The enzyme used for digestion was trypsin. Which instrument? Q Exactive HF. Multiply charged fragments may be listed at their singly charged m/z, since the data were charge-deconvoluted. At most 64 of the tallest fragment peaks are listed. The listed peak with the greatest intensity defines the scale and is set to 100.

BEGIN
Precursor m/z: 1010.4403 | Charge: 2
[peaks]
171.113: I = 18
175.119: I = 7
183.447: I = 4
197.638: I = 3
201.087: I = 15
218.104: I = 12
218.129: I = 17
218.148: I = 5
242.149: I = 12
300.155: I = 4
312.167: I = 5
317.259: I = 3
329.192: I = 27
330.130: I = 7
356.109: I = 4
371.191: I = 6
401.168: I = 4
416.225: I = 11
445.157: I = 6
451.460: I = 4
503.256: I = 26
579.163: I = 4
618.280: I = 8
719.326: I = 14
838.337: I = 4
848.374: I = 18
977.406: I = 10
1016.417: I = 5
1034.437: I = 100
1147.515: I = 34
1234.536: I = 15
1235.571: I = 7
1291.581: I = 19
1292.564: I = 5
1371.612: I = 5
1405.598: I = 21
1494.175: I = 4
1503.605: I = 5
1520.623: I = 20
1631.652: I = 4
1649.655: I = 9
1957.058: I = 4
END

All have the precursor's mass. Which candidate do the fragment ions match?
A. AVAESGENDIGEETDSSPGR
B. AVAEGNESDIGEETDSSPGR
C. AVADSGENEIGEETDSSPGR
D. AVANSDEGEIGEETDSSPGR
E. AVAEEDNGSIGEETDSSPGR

The answer is AVAEEDNGSIGEETDSSPGR, option E.

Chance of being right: 0.99
Fragment ions:
  171.113 b2+
  175.119 y1+
  201.087 int. AE
  242.149 b3+
  300.155 int. VAE
  312.167 y3-NH3+
  329.192 y3+
  330.130 int. AEE
  371.191 b4+
  416.225 y4+
  445.157 int. AEED
  503.256 y5+
  618.280 y6+
  719.326 y7+
  848.374 y8+
  977.406 y9+
  1016.417 y10-H2O+
  1034.437 y10+
  1147.515 y11+
  1234.536 y12+
  1291.581 y13+
  1405.598 y14+
  1503.605 y15-NH3+
  1520.623 y15+
  1631.652 y16-H2O+